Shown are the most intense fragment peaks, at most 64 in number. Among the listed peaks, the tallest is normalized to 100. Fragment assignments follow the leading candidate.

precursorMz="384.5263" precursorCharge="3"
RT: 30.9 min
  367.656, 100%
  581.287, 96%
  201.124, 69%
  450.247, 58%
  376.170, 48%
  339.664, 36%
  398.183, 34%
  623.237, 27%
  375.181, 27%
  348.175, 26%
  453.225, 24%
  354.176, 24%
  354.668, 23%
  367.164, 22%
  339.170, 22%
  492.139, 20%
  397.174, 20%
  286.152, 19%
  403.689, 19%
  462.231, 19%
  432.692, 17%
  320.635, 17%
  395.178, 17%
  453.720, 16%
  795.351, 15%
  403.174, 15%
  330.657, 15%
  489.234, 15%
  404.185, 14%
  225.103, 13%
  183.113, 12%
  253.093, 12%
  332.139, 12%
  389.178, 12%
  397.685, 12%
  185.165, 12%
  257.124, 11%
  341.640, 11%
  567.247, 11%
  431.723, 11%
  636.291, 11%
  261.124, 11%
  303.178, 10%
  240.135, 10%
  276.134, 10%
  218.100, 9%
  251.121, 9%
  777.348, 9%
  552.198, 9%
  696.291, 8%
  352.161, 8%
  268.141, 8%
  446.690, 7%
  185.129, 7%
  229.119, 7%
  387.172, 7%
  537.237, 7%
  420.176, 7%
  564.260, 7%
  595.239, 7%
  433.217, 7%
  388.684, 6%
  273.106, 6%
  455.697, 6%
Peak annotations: -
Matches: no confident match
Measured neutral mass: 1150.557 Da

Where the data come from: Proteomics of empty E. coli prey bdelloplasts left after predation by a Bdellovibrio bacteriovorus mutant lacking the MIDAS adhesin gene bd0875. The aim was to show that predator proteins secreted during failed invasion remain in the dead prey. A single enriched sample was analysed. The sample: organism: Escherichia coli prey with Bdellovibrio bacteriovorus predator; strain: B. bacteriovorus HD100 Δbd0875 on E. coli S17-1; material: empty bdelloplasts enriched by Percoll gradient; genotype: predator deletion of bd0875 (MIDAS adhesin). Protein cleavage by trypsin. Spectra from Q Exactive, fragmentation method HCD.